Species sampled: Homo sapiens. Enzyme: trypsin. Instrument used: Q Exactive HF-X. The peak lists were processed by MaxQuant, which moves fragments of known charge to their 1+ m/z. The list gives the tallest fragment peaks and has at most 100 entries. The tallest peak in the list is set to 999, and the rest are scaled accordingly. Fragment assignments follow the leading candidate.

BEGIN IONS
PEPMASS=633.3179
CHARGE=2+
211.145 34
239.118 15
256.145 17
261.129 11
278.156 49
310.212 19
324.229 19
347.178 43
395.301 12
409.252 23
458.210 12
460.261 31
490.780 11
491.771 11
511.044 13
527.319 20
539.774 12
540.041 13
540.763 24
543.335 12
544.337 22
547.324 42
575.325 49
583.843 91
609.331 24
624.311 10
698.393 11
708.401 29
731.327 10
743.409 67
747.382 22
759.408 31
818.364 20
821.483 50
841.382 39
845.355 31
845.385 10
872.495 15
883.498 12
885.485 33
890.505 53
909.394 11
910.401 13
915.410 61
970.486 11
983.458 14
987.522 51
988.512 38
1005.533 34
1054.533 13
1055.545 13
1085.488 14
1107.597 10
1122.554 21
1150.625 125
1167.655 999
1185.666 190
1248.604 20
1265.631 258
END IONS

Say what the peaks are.
1265.631 is p, 890.505 is y8-H3PO4, 987.522 is b9-H3PO4, 821.483 is y7, 278.156 is b2, 347.178 is b3-H3PO4, 1005.533 is y9-H3PO4, 759.408 is b7-H3PO4, 460.261 is b4-H3PO4, 708.401 is y6, 609.331 is y5, 409.252 is y3, 872.495 is b8-H3PO4, 261.129 is b2-NH3, 624.311 is p-H2O 2+

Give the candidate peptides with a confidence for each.
R[Label:13C(6)]DS[Phospho]IVAELDR[Label:13C(6)] (confidence 99%)